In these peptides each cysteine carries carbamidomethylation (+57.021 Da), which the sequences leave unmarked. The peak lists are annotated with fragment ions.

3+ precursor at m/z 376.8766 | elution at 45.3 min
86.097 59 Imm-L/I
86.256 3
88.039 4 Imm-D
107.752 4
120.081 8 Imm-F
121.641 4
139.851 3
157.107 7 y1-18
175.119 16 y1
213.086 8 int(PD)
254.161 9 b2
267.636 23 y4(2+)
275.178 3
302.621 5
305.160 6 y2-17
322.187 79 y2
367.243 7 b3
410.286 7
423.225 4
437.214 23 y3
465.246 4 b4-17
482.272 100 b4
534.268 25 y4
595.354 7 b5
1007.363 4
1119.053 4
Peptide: RPLDLPDFR, probability 0.99
PTMs: none; Bonds covered: 7 of 8; Protein match: Xylulose 5-phosphate/Fructose 6-phosphate phosphoketolase N-terminal domain-containing protein (ASPBRDRAFT_137379, A0A1L9U589); Taxon: Aspergillus brasiliensis

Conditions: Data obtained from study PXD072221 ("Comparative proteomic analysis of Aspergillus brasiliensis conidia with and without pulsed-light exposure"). Sample source (organism): Aspergillus brasiliensis CBS 101740. The sample: strain: CBS 101740; material: conidia; treatment: untreated control; dose: 0 J/cm2. Proteins were cut into peptides with trypsin. What were the spectra measured on? Q Exactive HF.